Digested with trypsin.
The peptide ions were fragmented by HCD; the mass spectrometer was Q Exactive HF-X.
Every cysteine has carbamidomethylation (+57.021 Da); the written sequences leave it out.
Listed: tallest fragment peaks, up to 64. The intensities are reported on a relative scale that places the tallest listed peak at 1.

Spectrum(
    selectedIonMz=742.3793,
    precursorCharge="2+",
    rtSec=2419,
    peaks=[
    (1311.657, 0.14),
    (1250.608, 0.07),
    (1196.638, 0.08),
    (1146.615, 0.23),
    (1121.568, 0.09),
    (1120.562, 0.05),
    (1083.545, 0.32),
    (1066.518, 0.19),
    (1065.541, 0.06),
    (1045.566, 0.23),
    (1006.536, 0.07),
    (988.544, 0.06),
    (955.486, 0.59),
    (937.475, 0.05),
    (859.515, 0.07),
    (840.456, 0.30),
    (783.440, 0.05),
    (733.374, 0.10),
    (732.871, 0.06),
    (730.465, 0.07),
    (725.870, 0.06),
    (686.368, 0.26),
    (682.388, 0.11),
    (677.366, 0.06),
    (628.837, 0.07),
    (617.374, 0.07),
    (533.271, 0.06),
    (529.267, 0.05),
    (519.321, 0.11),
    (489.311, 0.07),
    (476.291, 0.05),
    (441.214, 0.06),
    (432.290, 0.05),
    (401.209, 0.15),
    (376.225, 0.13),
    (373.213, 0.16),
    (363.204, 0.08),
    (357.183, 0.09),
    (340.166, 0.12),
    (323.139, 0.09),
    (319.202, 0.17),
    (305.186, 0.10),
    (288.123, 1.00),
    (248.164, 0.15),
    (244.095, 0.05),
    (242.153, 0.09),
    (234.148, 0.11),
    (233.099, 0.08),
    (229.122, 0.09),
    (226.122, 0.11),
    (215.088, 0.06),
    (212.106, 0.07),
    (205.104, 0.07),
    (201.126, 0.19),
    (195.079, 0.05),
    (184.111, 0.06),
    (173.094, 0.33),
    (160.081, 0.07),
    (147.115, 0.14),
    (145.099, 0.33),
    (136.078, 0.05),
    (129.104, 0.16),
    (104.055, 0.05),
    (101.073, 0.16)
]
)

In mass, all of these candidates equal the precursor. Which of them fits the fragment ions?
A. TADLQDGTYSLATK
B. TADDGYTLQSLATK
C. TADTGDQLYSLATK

A, sequence TADLQDGTYSLATK. The counts of b and y ions that match are 16 for A, 9 for B and 10 for C.

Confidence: 0.99
Ions assigned: immonium Q = 101.073, y1-H2O = 129.104, immonium Y = 136.078, a2 = 145.099, y1 = 147.115, b2 = 173.094, internal-SL = 201.126, internal-DL = 229.122, internal-LQ = 242.153, internal-QD = 244.095, y2 = 248.164, b3 = 288.123, y3 = 319.202, internal-DLQ = 357.183, a4 = 373.213, b4 = 401.209, y4 = 432.290, y5 = 519.321, b5 = 529.267, y10-H2O++ = 533.271, y6 = 682.388, precursor-H2O++ = 733.374, y7 = 783.440, y8 = 840.456, y9-H2O = 937.475, y9 = 955.486, y10-H2O = 1065.541, y10-NH3 = 1066.518, y10 = 1083.545, y11 = 1196.638, y12 = 1311.657